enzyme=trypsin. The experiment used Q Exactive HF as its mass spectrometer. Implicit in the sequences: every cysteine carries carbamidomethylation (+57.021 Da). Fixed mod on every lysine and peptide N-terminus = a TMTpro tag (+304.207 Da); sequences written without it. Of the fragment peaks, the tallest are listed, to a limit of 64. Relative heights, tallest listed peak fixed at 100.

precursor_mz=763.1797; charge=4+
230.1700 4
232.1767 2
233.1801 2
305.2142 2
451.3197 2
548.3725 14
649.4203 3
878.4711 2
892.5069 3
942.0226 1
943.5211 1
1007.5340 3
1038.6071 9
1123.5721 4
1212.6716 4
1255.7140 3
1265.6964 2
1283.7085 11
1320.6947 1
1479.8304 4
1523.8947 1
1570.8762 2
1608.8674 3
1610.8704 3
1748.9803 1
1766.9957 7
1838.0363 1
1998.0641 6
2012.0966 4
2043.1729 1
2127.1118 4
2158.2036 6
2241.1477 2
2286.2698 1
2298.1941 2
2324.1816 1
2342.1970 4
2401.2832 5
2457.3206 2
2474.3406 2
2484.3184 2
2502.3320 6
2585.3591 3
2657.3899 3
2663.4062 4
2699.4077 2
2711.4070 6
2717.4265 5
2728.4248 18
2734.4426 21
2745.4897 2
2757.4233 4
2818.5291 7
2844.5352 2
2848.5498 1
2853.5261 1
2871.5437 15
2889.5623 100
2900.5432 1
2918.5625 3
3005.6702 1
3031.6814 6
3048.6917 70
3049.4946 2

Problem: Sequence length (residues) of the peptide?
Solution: Residue count: 17.

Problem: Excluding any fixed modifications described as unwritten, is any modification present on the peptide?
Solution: Modifications to report: none.

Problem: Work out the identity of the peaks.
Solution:
y1 +K: 451.32
y2 +P: 548.37
y3 +T: 649.42
y5 +EN: 892.51
y6 +D: 1007.53
y8 +MK: 1570.88
y10 +PV: 1767.00
y11 +A: 1838.04
y13 +SS: 2012.10
y14 +D: 2127.11
b4: 1038.61
b6 +SS: 1212.67
b7 +A: 1283.71
b9 +PV: 1479.83
b10 +M: 1610.87
b11 +K: 2043.17
b12 +D: 2158.20
b14 +EN: 2401.28
b15 +T: 2502.33
y10-H2O: 1748.98
b7-H2O: 1265.70
b15-H2O: 2484.32
a7: 1255.71
a15: 2474.34
intact tag: 305.21

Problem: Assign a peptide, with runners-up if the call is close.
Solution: GKEDSSAPVMKDENTPK (99%)